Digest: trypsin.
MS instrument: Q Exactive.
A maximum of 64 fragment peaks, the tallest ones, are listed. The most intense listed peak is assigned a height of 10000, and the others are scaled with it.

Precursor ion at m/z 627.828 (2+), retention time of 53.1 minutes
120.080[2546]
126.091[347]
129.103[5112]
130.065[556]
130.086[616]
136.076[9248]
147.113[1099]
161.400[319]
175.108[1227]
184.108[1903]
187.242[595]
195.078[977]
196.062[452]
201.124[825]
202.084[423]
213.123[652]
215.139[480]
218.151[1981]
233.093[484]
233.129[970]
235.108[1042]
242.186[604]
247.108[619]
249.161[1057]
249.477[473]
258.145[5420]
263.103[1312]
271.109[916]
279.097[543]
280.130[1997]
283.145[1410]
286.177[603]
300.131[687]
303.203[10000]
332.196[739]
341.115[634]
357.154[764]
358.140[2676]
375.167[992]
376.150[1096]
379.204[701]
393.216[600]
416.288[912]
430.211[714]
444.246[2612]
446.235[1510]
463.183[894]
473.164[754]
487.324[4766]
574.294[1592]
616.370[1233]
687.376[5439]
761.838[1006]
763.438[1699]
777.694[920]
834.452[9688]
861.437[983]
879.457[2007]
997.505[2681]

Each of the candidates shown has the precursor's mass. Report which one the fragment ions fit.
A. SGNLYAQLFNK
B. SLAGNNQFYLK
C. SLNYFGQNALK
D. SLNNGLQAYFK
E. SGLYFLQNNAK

Candidate E. In terms of matched b and y ions, the counts are 1 for A, 2 for B, 2 for C, 2 for D and 9 for E.

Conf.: confident
Assignments:
  147.11 y1
  218.15 y2
  332.20 y3
  446.24 y4
  574.29 y5
  687.38 y6
  834.45 y7
  997.51 y8
  258.15 b3
  129.10 y1-18
  130.09 y1-17
  201.12 y2-17
  300.13 internal NNA
  357.15 internal QNN
  120.08 imm(F)
  136.08 imm(Y)